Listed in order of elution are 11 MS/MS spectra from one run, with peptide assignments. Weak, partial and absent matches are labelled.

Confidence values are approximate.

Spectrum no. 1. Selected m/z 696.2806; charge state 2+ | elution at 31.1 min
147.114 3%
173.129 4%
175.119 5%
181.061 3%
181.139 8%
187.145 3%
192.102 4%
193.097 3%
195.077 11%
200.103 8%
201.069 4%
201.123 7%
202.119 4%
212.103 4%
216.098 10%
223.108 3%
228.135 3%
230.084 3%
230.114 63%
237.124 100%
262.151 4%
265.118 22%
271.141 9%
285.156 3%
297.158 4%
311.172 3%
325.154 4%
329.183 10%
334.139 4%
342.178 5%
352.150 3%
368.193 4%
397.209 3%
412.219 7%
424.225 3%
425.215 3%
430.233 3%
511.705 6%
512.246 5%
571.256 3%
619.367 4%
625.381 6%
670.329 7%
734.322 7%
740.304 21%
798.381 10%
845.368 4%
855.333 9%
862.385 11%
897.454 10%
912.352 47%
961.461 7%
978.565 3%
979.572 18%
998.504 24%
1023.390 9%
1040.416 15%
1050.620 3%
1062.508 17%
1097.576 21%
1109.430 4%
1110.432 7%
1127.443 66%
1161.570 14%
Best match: TYSQGDC[+125.0477]SYSR
Assignment confidence: 90%
Protein match: DnaJ homolog subfamily C member 30, mitochondrial (DNAJC30, Q96LL9); Protein positions: 37-47; Protein's organism: Homo sapiens
Fragment matches:
147.114 3% ?
173.129 4% ?
175.119 5% y(1)
181.061 3% ?
181.139 8% ?
187.145 3% ?
192.102 4% ?
193.097 3% ?
195.077 11% ?
200.103 8% ?
201.069 4% ?
201.123 7% ?
202.119 4% ?
212.103 4% ?
216.098 10% int. SQ
223.108 3% ?
228.135 3% ?
230.084 3% ?
230.114 63% ?
237.124 100% a(2)
262.151 4% y(2)
265.118 22% b(2)
271.141 9% ?
285.156 3% ?
297.158 4% ?
311.172 3% ?
325.154 4% ?
329.183 10% ?
334.139 4% b(3)-H2O
342.178 5% ?
352.150 3% b(3)
368.193 4% ?
397.209 3% ?
412.219 7% ?
424.225 3% ?
425.215 3% y(3)
430.233 3% ?
511.705 6% y(8)-H2O²⁺
512.246 5% y(4)
571.256 3% ?
619.367 4% ?
625.381 6% ?
670.329 7% ?
734.322 7% ?
740.304 21% y(5)
798.381 10% ?
845.368 4% ?
855.333 9% y(6)
862.385 11% ?
897.454 10% ?
912.352 47% y(7)
961.461 7% ?
978.565 3% ?
979.572 18% ?
998.504 24% ?
1023.390 9% y(8)-NH3
1040.416 15% y(8)
1050.620 3% ?
1062.508 17% ?
1097.576 21% ?
1109.430 4% y(9)-H2O
1110.432 7% ?
1127.443 66% y(9)
1161.570 14% ?

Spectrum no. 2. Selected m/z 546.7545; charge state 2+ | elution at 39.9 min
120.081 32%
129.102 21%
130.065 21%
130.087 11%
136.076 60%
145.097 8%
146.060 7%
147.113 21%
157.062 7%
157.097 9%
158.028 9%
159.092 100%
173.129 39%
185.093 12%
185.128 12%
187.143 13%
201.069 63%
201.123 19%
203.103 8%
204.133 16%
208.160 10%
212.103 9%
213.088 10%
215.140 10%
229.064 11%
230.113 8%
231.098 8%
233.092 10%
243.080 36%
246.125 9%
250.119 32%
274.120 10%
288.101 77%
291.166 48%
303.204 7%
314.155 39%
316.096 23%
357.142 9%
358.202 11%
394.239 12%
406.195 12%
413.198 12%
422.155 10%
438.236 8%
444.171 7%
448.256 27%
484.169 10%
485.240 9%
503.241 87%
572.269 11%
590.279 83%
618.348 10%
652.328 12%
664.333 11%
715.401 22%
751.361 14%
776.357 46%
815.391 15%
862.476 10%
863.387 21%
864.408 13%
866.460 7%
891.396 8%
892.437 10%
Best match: C[+125.0477]LSPEYAGK
Assignment confidence: 90%
Protein match: Inner nuclear membrane protein Man1 (LEMD3, Q9Y2U8); Protein positions: 838-846; Protein's organism: Homo sapiens
Fragment matches:
120.081 32% ?
129.102 21% y(1)-H2O
130.065 21% ?
130.087 11% y(1)-NH3
136.076 60% imm. Y
145.097 8% ?
146.060 7% ?
147.113 21% y(1)
157.062 7% ?
157.097 9% ?
158.028 9% ?
159.092 100% ?
173.129 39% ?
185.093 12% ?
185.128 12% ?
187.143 13% ?
201.069 63% a(1)
201.123 19% ?
203.103 8% ?
204.133 16% y(2)
208.160 10% ?
212.103 9% ?
213.088 10% ?
215.140 10% ?
229.064 11% ?
230.113 8% ?
231.098 8% ?
233.092 10% ?
243.080 36% ?
246.125 9% ?
250.119 32% ?
274.120 10% ?
288.101 77% ?
291.166 48% ?
303.204 7% ?
314.155 39% a(2)
316.096 23% ?
357.142 9% ?
358.202 11% ?
394.239 12% ?
406.195 12% ?
413.198 12% ?
422.155 10% ?
438.236 8% y(4)
444.171 7% ?
448.256 27% ?
484.169 10% ?
485.240 9% ?
503.241 87% ?
572.269 11% ?
590.279 83% ?
618.348 10% ?
652.328 12% ?
664.333 11% y(6)
715.401 22% ?
751.361 14% y(7)
776.357 46% ?
815.391 15% ?
862.476 10% ?
863.387 21% ?
864.408 13% ?
866.460 7% ?
891.396 8% ?
892.437 10% ?

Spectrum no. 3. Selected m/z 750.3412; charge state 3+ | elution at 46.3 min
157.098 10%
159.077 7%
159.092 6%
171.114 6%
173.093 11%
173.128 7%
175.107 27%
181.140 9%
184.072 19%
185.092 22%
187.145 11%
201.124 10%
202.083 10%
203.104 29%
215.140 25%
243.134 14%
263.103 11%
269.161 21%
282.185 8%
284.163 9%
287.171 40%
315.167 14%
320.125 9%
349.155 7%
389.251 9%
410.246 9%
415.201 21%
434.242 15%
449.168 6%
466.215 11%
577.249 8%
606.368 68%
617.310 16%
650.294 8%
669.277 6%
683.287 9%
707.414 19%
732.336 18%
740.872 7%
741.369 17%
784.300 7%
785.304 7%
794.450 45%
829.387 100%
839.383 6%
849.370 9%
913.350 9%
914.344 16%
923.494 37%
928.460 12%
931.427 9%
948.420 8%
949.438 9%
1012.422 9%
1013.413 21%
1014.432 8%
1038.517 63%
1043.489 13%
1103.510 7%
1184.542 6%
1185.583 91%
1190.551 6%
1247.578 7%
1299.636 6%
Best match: LENSTQAEEGFDVPDC[+125.0477]K[+114.0429]K
Assignment confidence: 60%
Other possibilities: LENSTQAEEGFDVPDC[+125.0477]KK[+114.0429] 30%
The doubt is over which residue is modified.
Protein match: E3 ubiquitin-protein ligase Mdm2 (MDM2, Q00987); Protein positions: 347-364; Protein's organism: Homo sapiens
Fragment matches for the first candidate:
157.098 10% ?
159.077 7% ?
159.092 6% ?
171.114 6% ?
173.093 11% ?
173.128 7% ?
175.107 27% ?
181.140 9% ?
184.072 19% ?
185.092 22% ?
187.145 11% ?
201.124 10% ?
202.083 10% ?
203.104 29% ?
215.140 25% a(2)
243.134 14% b(2)
263.103 11% ?
269.161 21% ?
282.185 8% ?
284.163 9% ?
287.171 40% ?
315.167 14% ?
320.125 9% int. GFD
349.155 7% ?
389.251 9% y(2)
410.246 9% ?
415.201 21% y(5)²⁺
434.242 15% ?
449.168 6% int. EGFD
466.215 11% ?
577.249 8% ?
606.368 68% ?
617.310 16% y(3)
650.294 8% ?
669.277 6% ?
683.287 9% int. PDC[+125.0477]K[+114.0429]
707.414 19% ?
732.336 18% y(4)
740.872 7% ?
741.369 17% ?
784.300 7% ?
785.304 7% ?
794.450 45% ?
829.387 100% y(5)
839.383 6% ?
849.370 9% ?
913.350 9% ?
914.344 16% ?
923.494 37% ?
928.460 12% y(6)
931.427 9% ?
948.420 8% ?
949.438 9% ?
1012.422 9% ?
1013.413 21% ?
1014.432 8% ?
1038.517 63% ?
1043.489 13% y(7)
1103.510 7% ?
1184.542 6% ?
1185.583 91% ?
1190.551 6% y(8)
1247.578 7% y(9)
1299.636 6% ?

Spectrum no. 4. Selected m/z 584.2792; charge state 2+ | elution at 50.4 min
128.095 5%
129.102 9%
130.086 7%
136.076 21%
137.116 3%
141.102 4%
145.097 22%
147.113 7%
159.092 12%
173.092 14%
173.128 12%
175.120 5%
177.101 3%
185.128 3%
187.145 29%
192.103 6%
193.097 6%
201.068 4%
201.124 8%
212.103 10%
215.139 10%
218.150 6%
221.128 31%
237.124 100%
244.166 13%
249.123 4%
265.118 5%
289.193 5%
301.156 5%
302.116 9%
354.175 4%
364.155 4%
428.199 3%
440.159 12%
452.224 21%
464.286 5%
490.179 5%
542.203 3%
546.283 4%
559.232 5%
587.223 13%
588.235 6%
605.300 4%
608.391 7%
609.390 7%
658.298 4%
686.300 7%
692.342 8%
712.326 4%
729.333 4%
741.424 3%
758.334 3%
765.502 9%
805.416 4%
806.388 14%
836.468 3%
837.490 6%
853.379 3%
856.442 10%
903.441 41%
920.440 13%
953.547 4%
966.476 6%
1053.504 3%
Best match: TYPNC[+125.0477]FVAK
Assignment confidence: 90%
Protein match: DEP domain-containing mTOR-interacting protein (DEPTOR, Q8TB45); Protein positions: 59-67; Protein's organism: Homo sapiens
Fragment matches:
128.095 5% ?
129.102 9% y(1)-H2O
130.086 7% y(1)-NH3
136.076 21% imm. Y
137.116 3% ?
141.102 4% ?
145.097 22% ?
147.113 7% y(1)
159.092 12% ?
173.092 14% ?
173.128 12% ?
175.120 5% ?
177.101 3% ?
185.128 3% ?
187.145 29% ?
192.103 6% ?
193.097 6% ?
201.068 4% ?
201.124 8% y(2)-NH3
212.103 10% ?
215.139 10% ?
218.150 6% y(2)
221.128 31% ?
237.124 100% a(2)
244.166 13% ?
249.123 4% ?
265.118 5% b(2)
289.193 5% ?
301.156 5% ?
302.116 9% ?
354.175 4% ?
364.155 4% ?
428.199 3% ?
440.159 12% int. PNC[+125.0477]
452.224 21% y(7)²⁺
464.286 5% y(4)
490.179 5% int. NC[+125.0477]F
542.203 3% ?
546.283 4% ?
559.232 5% ?
587.223 13% ?
588.235 6% ?
605.300 4% ?
608.391 7% ?
609.390 7% ?
658.298 4% ?
686.300 7% int. PNC[+125.0477]FV
692.342 8% y(5)
712.326 4% ?
729.333 4% ?
741.424 3% ?
758.334 3% ?
765.502 9% ?
805.416 4% ?
806.388 14% y(6)
836.468 3% ?
837.490 6% ?
853.379 3% ?
856.442 10% ?
903.441 41% y(7)
920.440 13% ?
953.547 4% ?
966.476 6% ?
1053.504 3% ?

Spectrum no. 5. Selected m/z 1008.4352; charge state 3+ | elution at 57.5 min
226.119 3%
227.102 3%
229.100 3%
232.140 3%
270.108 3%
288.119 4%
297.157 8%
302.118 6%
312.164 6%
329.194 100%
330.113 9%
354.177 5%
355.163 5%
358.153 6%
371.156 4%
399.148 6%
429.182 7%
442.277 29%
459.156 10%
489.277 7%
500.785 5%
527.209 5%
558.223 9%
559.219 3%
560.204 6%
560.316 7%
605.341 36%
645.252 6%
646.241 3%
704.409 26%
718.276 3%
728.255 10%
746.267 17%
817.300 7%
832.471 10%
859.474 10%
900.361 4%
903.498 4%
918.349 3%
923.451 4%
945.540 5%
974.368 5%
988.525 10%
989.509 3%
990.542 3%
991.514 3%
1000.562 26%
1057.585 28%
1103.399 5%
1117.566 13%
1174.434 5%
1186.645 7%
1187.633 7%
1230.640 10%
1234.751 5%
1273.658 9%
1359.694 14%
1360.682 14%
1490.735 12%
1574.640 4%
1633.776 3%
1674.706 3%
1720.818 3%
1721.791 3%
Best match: TC[+125.0477]ETGEPMEAESGDTSSEGPAQVYLPGR
Assignment confidence: 90%
Protein match: Glutamate-rich WD repeat-containing protein 1 (GRWD1, Q9BQ67); Protein positions: 10-37; Protein's organism: Homo sapiens
Fragment matches:
226.119 3% int. GPA
227.102 3% int. EP
229.100 3% int. PM
232.140 3% y(2)
270.108 3% int. ETG-H2O
288.119 4% int. ETG
297.157 8% int. PAQ
302.118 6% a(2)
312.164 6% y(3)-NH3
329.194 100% y(3)
330.113 9% b(2)
354.177 5% int. GPAQ
355.163 5% int. EGPA
358.153 6% ?
371.156 4% int. SEGP
399.148 6% ?
429.182 7% int. PMEA
442.277 29% y(4)
459.156 10% b(3)
489.277 7% ?
500.785 5% y(9)²⁺
527.209 5% ?
558.223 9% int. PMEAE
559.219 3% ?
560.204 6% b(4)
560.316 7% ?
605.341 36% y(5)
645.252 6% int. PMEAES
646.241 3% ?
704.409 26% y(6)
718.276 3% a(6)
728.255 10% b(6)-H2O
746.267 17% b(6)
817.300 7% ?
832.471 10% y(7)
859.474 10% ?
900.361 4% ?
903.498 4% y(8)
918.349 3% ?
923.451 4% ?
945.540 5% ?
974.368 5% b(8)
988.525 10% ?
989.509 3% ?
990.542 3% ?
991.514 3% ?
1000.562 26% y(9)
1057.585 28% y(10)
1103.399 5% b(9)
1117.566 13% ?
1174.434 5% b(10)
1186.645 7% y(11)
1187.633 7% ?
1230.640 10% ?
1234.751 5% ?
1273.658 9% y(12)
1359.694 14% ?
1360.682 14% y(13)
1490.735 12% ?
1574.640 4% ?
1633.776 3% y(16)
1674.706 3% ?
1720.818 3% y(17)
1721.791 3% ?

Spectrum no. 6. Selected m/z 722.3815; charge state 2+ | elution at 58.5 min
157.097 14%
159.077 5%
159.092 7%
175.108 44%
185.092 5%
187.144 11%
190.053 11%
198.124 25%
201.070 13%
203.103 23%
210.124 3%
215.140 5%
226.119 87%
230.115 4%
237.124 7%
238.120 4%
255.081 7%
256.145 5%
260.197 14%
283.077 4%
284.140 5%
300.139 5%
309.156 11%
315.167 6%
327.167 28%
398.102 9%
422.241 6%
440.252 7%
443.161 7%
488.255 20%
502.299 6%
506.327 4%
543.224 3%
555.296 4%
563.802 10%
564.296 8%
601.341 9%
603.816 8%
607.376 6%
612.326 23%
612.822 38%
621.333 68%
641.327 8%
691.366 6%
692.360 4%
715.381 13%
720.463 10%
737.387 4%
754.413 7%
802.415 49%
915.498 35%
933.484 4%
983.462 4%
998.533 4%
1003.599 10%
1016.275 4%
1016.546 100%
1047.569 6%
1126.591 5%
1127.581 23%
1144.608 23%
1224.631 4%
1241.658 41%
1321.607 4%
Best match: TTPQTLSNLC[+125.0477]LK
Assignment confidence: 90%
Protein match: Protein argonaute-2 (AGO2, Q9UKV8); Protein positions: 555-566; Protein's organism: Homo sapiens
Fragment matches:
157.097 14% ?
159.077 5% ?
159.092 7% ?
175.108 44% a(2)
185.092 5% b(2)-H2O
187.144 11% int. TL-CO
190.053 11% ?
198.124 25% int. PQ-CO
201.070 13% ?
203.103 23% b(2)
210.124 3% ?
215.140 5% int. TL
226.119 87% int. PQ
230.115 4% int. QT
237.124 7% ?
238.120 4% ?
255.081 7% ?
256.145 5% ?
260.197 14% y(2)
283.077 4% ?
284.140 5% ?
300.139 5% ?
309.156 11% int. TPQ-H2O
315.167 6% int. LSN
327.167 28% int. TPQ
398.102 9% ?
422.241 6% ?
440.252 7% int. PQTL
443.161 7% ?
488.255 20% y(3)
502.299 6% ?
506.327 4% ?
543.224 3% int. SNLC[+125.0477]
555.296 4% ?
563.802 10% y(9)-H2O²⁺
564.296 8% y(9)-NH3²⁺
601.341 9% y(4)
603.816 8% ?
607.376 6% ?
612.326 23% y(10)-H2O²⁺
612.822 38% y(10)-NH3²⁺
621.333 68% y(10)²⁺
641.327 8% int. PQTLSN
691.366 6% ?
692.360 4% ?
715.381 13% y(5)
720.463 10% ?
737.387 4% ?
754.413 7% ?
802.415 49% y(6)
915.498 35% y(7)
933.484 4% ?
983.462 4% ?
998.533 4% y(8)-H2O
1003.599 10% ?
1016.275 4% ?
1016.546 100% y(8)
1047.569 6% ?
1126.591 5% y(9)-H2O
1127.581 23% y(9)-NH3
1144.608 23% y(9)
1224.631 4% y(10)-NH3
1241.658 41% y(10)
1321.607 4% ?

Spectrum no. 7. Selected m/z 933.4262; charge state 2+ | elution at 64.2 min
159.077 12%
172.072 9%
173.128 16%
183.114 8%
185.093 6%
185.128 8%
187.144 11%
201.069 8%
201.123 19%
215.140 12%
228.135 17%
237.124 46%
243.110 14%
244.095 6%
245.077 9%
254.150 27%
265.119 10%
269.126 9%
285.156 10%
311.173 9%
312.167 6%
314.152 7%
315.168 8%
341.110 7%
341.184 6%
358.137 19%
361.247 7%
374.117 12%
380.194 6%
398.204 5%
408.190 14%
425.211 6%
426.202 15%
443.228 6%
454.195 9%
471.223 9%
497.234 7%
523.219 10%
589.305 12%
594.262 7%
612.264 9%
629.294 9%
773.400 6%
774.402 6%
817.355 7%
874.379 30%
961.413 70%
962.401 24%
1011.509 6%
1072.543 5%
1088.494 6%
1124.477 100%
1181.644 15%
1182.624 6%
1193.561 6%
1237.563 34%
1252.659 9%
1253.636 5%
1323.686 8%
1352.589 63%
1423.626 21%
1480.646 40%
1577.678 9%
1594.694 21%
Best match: ASLNGADIYSGC[+125.0477]C[+125.0477]TLK
Assignment confidence: 90%
Protein match: Heterogeneous nuclear ribonucleoprotein L (HNRNPL, P14866); Protein positions: 249-264; Protein's organism: Homo sapiens
Fragment matches:
159.077 12% b(2)
172.072 9% int. NG
173.128 16% int. SL-CO
183.114 8% int. SL-H2O
185.093 6% ?
185.128 8% ?
187.144 11% int. TL-CO
201.069 8% ?
201.123 19% int. SL
215.140 12% int. TL
228.135 17% int. LN
237.124 46% ?
243.110 14% int. NGA
244.095 6% int. GAD
245.077 9% ?
254.150 27% b(3)-H2O
265.119 10% ?
269.126 9% ?
285.156 10% int. LNG
311.173 9% ?
312.167 6% ?
314.152 7% ?
315.168 8% int. SLN
341.110 7% ?
341.184 6% ?
358.137 19% int. NGAD
361.247 7% y(3)
374.117 12% ?
380.194 6% ?
398.204 5% ?
408.190 14% ?
425.211 6% b(5)-H2O
426.202 15% b(5)-NH3
443.228 6% b(5)
454.195 9% ?
471.223 9% ?
497.234 7% b(6)-NH3
523.219 10% ?
589.305 12% y(4)
594.262 7% ?
612.264 9% b(7)-NH3
629.294 9% b(7)
773.400 6% ?
774.402 6% ?
817.355 7% y(5)
874.379 30% y(6)
961.413 70% y(7)
962.401 24% ?
1011.509 6% ?
1072.543 5% ?
1088.494 6% ?
1124.477 100% y(8)
1181.644 15% ?
1182.624 6% ?
1193.561 6% ?
1237.563 34% y(9)
1252.659 9% ?
1253.636 5% ?
1323.686 8% ?
1352.589 63% y(10)
1423.626 21% y(11)
1480.646 40% y(12)
1577.678 9% y(13)-NH3
1594.694 21% y(13)

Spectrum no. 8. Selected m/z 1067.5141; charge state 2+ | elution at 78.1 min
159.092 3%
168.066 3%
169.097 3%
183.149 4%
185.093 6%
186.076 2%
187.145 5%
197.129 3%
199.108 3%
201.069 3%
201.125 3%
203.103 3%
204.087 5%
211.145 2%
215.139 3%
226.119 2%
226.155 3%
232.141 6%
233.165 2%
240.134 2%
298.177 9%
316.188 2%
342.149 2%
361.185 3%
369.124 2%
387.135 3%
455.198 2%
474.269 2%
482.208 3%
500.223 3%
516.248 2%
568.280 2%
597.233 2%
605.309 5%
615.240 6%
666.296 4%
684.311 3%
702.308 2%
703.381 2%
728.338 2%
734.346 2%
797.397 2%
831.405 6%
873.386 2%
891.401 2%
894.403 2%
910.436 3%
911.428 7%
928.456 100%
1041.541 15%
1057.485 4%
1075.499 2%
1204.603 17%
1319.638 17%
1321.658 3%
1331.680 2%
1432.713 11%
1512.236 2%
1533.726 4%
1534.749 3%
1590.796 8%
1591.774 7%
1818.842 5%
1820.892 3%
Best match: TTLC[+125.0477]GTLDYLPPEMIEGR
Assignment confidence: 90%
Protein match: Aurora kinase A (AURKA, O14965); Protein positions: 287-304; Protein's organism: Homo sapiens
Fragment matches:
159.092 3% ?
168.066 3% ?
169.097 3% ?
183.149 4% int. LP-CO
185.093 6% b(2)-H2O
186.076 2% ?
187.145 5% int. TL-CO
197.129 3% int. TL-H2O
199.108 3% ?
201.069 3% ?
201.125 3% ?
203.103 3% b(2)
204.087 5% ?
211.145 2% int. LP
215.139 3% int. TL
226.119 2% ?
226.155 3% ?
232.141 6% y(2)
233.165 2% ?
240.134 2% ?
298.177 9% b(3)-H2O
316.188 2% b(3)
342.149 2% int. LC[+125.0477]
361.185 3% y(3)
369.124 2% int. C[+125.0477]GT-H2O
387.135 3% int. C[+125.0477]GT
455.198 2% int. PPEM
474.269 2% y(4)
482.208 3% ?
500.223 3% ?
516.248 2% ?
568.280 2% int. PPEMI
597.233 2% ?
605.309 5% y(5)
615.240 6% ?
666.296 4% ?
684.311 3% b(6)-H2O
702.308 2% b(6)
703.381 2% ?
728.338 2% ?
734.346 2% y(6)
797.397 2% ?
831.405 6% y(7)
873.386 2% ?
891.401 2% ?
894.403 2% ?
910.436 3% ?
911.428 7% y(8)-NH3
928.456 100% y(8)
1041.541 15% y(9)
1057.485 4% ?
1075.499 2% ?
1204.603 17% y(10)
1319.638 17% y(11)
1321.658 3% ?
1331.680 2% ?
1432.713 11% y(12)
1512.236 2% ?
1533.726 4% ?
1534.749 3% ?
1590.796 8% y(14)
1591.774 7% ?
1818.842 5% y(15)
1820.892 3% ?

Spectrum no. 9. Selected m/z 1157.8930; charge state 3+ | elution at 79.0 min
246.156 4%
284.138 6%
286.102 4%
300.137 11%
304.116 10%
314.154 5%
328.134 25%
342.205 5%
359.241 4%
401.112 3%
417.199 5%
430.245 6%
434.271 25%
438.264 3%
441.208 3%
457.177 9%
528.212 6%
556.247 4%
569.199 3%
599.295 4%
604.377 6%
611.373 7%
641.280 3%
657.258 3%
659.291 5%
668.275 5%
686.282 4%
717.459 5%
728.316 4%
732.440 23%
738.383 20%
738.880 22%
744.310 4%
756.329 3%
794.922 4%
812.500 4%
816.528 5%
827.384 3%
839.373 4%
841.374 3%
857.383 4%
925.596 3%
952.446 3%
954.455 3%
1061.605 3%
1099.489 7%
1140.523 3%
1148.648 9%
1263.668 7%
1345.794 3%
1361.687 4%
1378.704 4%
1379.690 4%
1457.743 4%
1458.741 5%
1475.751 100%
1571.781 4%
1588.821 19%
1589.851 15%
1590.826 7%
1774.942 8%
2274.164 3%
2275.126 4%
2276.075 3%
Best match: VC[+125.0477]IDAETLEVGDC[+125.0477]VSVIPDDSSK[+114.0429]PLYLAR
Assignment confidence: 90%
Protein match: DNA (cytosine-5)-methyltransferase 1 (DNMT1, P26358); Protein positions: 750-778; Protein's organism: Homo sapiens
Fragment matches:
246.156 4% y(2)
284.138 6% ?
286.102 4% ?
300.137 11% a(2)
304.116 10% ?
314.154 5% ?
328.134 25% b(2)
342.205 5% int. LEV
359.241 4% y(3)
401.112 3% int. GDC[+125.0477]
417.199 5% ?
430.245 6% ?
434.271 25% ?
438.264 3% ?
441.208 3% b(3)
457.177 9% int. C[+125.0477]ID
528.212 6% int. C[+125.0477]IDA
556.247 4% b(4)
569.199 3% ?
599.295 4% ?
604.377 6% ?
611.373 7% ?
641.280 3% ?
657.258 3% ?
659.291 5% ?
668.275 5% ?
686.282 4% ?
717.459 5% ?
728.316 4% ?
732.440 23% y(6)
738.383 20% y(12)²⁺
738.880 22% y(12)²⁺ isotope
744.310 4% ?
756.329 3% b(6)
794.922 4% y(13)²⁺
812.500 4% ?
816.528 5% ?
827.384 3% ?
839.373 4% b(7)-H2O
841.374 3% ?
857.383 4% b(7)
925.596 3% ?
952.446 3% b(8)-H2O
954.455 3% ?
1061.605 3% y(8)
1099.489 7% b(9)
1140.523 3% ?
1148.648 9% y(9)
1263.668 7% y(10)
1345.794 3% ?
1361.687 4% y(11)-NH3
1378.704 4% y(11)
1379.690 4% ?
1457.743 4% y(12)-H2O
1458.741 5% y(25)²⁺
1475.751 100% y(12)
1571.781 4% y(13)-NH3
1588.821 19% y(13)
1589.851 15% ?
1590.826 7% ?
1774.942 8% y(15)
2274.164 3% ?
2275.126 4% ?
2276.075 3% ?

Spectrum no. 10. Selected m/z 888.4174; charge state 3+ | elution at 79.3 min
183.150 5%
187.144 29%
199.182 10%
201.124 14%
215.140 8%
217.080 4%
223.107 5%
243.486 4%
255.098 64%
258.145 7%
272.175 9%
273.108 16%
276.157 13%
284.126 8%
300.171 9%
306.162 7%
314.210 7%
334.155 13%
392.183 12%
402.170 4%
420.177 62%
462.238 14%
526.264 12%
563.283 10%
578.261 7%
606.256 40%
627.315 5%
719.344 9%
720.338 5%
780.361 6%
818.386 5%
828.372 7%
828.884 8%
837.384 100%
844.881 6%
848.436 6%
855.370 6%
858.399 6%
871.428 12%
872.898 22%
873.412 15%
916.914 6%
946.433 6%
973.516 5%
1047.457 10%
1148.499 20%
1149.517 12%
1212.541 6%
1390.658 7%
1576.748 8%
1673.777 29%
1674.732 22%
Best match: [+42.0106]-TEFWLISAPGEK[+114.0429]TC[+125.0477]QQTWEK
Assignment confidence: 90%
Protein match: V-type proton ATPase subunit C 1 (ATP6V1C1, P21283); Protein positions: 2-21; Protein's organism: Homo sapiens
Fragment matches:
183.150 5% ?
187.144 29% ?
199.182 10% ?
201.124 14% int. IS
215.140 8% ?
217.080 4% ?
223.107 5% y(3)-NH3²⁺
243.486 4% ?
255.098 64% b(2)-H2O
258.145 7% y(2)-H2O
272.175 9% int. WL-CO
273.108 16% b(2)
276.157 13% y(2)
284.126 8% int. PGE
300.171 9% int. WL
306.162 7% int. FW-CO
314.210 7% int. LIS
334.155 13% int. FW
392.183 12% a(3)
402.170 4% b(3)-H2O
420.177 62% b(3)
462.238 14% y(3)
526.264 12% int. PGEK[+114.0429]
563.283 10% y(4)
578.261 7% a(4)
606.256 40% b(4)
627.315 5% int. PGEK[+114.0429]T
719.344 9% b(5)
720.338 5% ?
780.361 6% ?
818.386 5% ?
828.372 7% y(12)-H2O²⁺
828.884 8% y(12)-NH3²⁺
837.384 100% y(12)²⁺
844.881 6% ?
848.436 6% ?
855.370 6% int. PGEK[+114.0429]TC[+125.0477]
858.399 6% ?
871.428 12% ?
872.898 22% y(13)²⁺
873.412 15% ?
916.914 6% ?
946.433 6% ?
973.516 5% ?
1047.457 10% y(7)
1148.499 20% y(8)
1149.517 12% ?
1212.541 6% ?
1390.658 7% y(9)
1576.748 8% ?
1673.777 29% y(12)
1674.732 22% ?

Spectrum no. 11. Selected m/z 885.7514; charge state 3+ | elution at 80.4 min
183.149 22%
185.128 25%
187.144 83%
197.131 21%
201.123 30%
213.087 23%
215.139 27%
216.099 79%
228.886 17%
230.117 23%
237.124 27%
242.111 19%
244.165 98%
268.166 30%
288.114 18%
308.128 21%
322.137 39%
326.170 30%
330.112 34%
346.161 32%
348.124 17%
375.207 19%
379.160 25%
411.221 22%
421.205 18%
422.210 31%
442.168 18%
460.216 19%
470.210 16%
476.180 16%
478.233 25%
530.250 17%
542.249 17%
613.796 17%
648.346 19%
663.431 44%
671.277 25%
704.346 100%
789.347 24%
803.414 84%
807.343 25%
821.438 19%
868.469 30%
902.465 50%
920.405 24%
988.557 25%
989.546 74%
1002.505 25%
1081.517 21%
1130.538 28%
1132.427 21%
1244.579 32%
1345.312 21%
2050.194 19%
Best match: SQMESMLISGYALNC[+125.0477]VVGSQGMPK
Assignment confidence: 90%
Protein match: T-complex protein 1 subunit alpha (TCP1, P17987); Protein positions: 204-227; Protein's organism: Homo sapiens
Fragment matches:
183.149 22% ?
185.128 25% ?
187.144 83% ?
197.131 21% ?
201.123 30% ?
213.087 23% ?
215.139 27% ?
216.099 79% b(2)
228.886 17% ?
230.117 23% ?
237.124 27% ?
242.111 19% ?
244.165 98% y(2)
268.166 30% ?
288.114 18% ?
308.128 21% ?
322.137 39% ?
326.170 30% ?
330.112 34% b(3)-NH3
346.161 32% ?
348.124 17% int. MES
375.207 19% y(3)
379.160 25% int. SGYA
411.221 22% ?
421.205 18% ?
422.210 31% ?
442.168 18% ?
460.216 19% ?
470.210 16% ?
476.180 16% b(4)
478.233 25% ?
530.250 17% ?
542.249 17% ?
613.796 17% y(11)-H2O²⁺
648.346 19% ?
663.431 44% ?
671.277 25% ?
704.346 100% y(7)
789.347 24% ?
803.414 84% y(8)
807.343 25% b(7)
821.438 19% ?
868.469 30% ?
902.465 50% y(9)
920.405 24% b(8)
988.557 25% ?
989.546 74% ?
1002.505 25% ?
1081.517 21% y(20)-H2O²⁺
1130.538 28% y(10)
1132.427 21% ?
1244.579 32% y(11)
1345.312 21% ?
2050.194 19% ?

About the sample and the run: Material from Homo sapiens was analysed. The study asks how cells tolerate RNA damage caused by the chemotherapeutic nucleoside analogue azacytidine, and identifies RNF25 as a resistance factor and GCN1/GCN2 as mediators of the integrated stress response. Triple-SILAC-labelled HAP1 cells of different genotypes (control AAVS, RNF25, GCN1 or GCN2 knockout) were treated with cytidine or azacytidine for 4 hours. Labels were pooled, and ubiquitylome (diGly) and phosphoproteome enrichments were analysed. The peptides come from proteins digested with trypsin. The instrument in this experiment was Q Exactive Plus; ions were fragmented by HCD.